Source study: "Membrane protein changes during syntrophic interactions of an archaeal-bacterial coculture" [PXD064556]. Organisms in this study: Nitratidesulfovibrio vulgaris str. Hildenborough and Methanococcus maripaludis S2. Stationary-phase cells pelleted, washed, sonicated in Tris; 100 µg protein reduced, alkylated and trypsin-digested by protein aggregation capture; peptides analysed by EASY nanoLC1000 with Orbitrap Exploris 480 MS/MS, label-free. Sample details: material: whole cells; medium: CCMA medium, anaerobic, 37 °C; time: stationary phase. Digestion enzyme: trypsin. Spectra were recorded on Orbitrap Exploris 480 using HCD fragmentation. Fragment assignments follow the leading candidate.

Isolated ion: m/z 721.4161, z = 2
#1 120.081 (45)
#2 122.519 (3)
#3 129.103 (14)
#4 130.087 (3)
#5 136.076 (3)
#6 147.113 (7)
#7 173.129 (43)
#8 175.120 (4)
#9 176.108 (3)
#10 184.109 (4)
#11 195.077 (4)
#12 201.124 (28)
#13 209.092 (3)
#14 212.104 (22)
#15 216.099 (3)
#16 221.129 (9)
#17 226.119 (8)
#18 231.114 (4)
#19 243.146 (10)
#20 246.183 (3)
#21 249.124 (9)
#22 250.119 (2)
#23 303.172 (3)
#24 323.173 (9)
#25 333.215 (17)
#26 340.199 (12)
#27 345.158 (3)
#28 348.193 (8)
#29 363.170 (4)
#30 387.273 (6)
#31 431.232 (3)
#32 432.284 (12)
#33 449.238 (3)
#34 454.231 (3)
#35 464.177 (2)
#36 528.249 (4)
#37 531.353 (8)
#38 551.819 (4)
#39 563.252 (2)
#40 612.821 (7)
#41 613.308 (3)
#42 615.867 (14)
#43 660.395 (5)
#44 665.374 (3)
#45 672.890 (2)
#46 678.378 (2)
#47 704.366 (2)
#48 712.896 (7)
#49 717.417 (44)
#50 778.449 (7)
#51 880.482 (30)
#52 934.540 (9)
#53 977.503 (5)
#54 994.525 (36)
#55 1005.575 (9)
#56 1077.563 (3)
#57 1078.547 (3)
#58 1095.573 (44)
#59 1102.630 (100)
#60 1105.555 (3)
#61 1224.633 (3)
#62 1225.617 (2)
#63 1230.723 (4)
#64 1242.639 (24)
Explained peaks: 175.12 is y1 | 387.27 is y3 | 778.45 is y6 | 934.54 is y8 | 1005.58 is y9 | 1102.63 is y10 | 551.82 is y10^2 | 1230.72 is y11 | 615.87 is y11^2 | 672.89 is y12^2 | 212.10 is b2 | 340.20 is b3 | 195.08 is b2-17 | 323.17 is b3-17 | 184.11 is a2 | 712.90 is precursor-17^2 | 226.12 is int PAG | 136.08 is imm Y
Best match: PNKPAGVLYDVLR
Estimated probability: 0.99
PTMs: none; Formula: C66H108N18O18; Precursor error: +6.1 ppm; Explained intensity: 32%; Backbone bonds with an ion: 8 of 12; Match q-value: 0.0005; Source protein: Large ribosomal subunit protein uL22 (rplV, Q72CH5); Location: 40-52; Protein's organism: Nitratidesulfovibrio vulgaris; Cleavage: one end was not made by the enzyme